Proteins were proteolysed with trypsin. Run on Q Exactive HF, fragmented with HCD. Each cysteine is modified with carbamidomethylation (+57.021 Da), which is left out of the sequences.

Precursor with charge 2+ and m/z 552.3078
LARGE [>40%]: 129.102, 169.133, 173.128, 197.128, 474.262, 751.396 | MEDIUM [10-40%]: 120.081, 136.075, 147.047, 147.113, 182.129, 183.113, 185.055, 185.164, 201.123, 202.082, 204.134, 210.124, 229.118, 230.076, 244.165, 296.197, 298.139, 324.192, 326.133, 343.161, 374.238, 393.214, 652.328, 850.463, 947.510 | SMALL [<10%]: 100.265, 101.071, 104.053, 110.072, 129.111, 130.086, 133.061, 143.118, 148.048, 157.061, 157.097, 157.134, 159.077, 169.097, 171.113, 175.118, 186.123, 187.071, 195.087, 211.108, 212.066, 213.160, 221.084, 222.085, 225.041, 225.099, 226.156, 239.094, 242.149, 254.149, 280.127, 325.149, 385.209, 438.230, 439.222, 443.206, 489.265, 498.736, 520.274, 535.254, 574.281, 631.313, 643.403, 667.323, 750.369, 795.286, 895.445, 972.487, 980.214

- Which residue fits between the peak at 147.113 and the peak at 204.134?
  Gap 57.021: glycine (G), residue mass 57.021.

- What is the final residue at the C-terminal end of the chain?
  K = lysine.

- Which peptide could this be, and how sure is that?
  GVPVVYDGIGK [0.99]

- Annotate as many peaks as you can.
  147.113 [y(1)], 204.134 [y(2)], 374.238 [y(4)], 489.265 [y(5)], 652.328 [y(6)], 751.396 [y(7)], 850.463 [y(8)], 947.510 [y(9)], 474.262 [y(9)^2+], 157.097 [b(2)], 254.149 [b(3)], 130.086 [y(1)-NH3], 186.123 [y(2)-H2O], 129.102 [a(2)], 226.156 [a(3)], 296.197 [int(VPV)], 343.161 [int(DGIG)], 574.281 [int(PVVYD)], 136.075 [imm Y]

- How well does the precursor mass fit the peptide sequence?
  Calculation gives m/z 552.3084, hence an error of -1.1 ppm.

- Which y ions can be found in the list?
  y1, y2, y4, y5, y6, y7, y8 and y9.

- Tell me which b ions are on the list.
  b2 and b3.